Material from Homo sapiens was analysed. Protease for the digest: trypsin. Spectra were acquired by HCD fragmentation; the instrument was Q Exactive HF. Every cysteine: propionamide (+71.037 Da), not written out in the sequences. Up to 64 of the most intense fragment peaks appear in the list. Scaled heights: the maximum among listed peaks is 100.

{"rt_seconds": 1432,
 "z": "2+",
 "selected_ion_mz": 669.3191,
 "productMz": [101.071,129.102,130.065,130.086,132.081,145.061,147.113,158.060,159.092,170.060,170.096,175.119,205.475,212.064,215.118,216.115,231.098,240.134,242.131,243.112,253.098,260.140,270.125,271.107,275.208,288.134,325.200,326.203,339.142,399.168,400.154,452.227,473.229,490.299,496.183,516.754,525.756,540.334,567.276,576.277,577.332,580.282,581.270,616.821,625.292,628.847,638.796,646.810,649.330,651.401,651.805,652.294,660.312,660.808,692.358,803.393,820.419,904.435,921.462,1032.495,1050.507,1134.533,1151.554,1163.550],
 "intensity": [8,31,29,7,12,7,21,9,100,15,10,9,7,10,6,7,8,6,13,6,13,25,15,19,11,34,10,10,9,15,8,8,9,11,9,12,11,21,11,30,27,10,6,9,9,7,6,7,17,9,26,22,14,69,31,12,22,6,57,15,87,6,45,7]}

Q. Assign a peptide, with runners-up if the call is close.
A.
  WTETQDSSQKK - secure

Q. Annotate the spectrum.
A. 159.092 Imm-W, 1050.507 y9, 660.808 precursor-NH3++, 921.462 y8, 1151.554 y10, 288.134 b2, 129.102 y1-H2O, 692.358 y6, 576.277 y10++, 577.332 y5, 260.140 a2, 820.419 y7, 147.113 y1, 270.125 b2-H2O, 1032.495 y9-H2O, 399.168 b3-H2O, 660.312 precursor-H2O++, 516.754 y9-H2O++, 803.393 y7-NH3, 490.299 y4, 567.276 y10-H2O++, 525.756 y9++, 275.208 y2, 452.227 y8-H2O++, 101.071 Imm-Q, 231.098 TE internal, 130.086 y1-NH3, 904.435 y8-NH3, 1134.533 y10-NH3

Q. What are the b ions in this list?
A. b2.

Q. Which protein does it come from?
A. Nicotinamide/nicotinic acid mononucleotide adenylyltransferase 1 (NMNAT1, Q9HAN9), residues 129 to 139.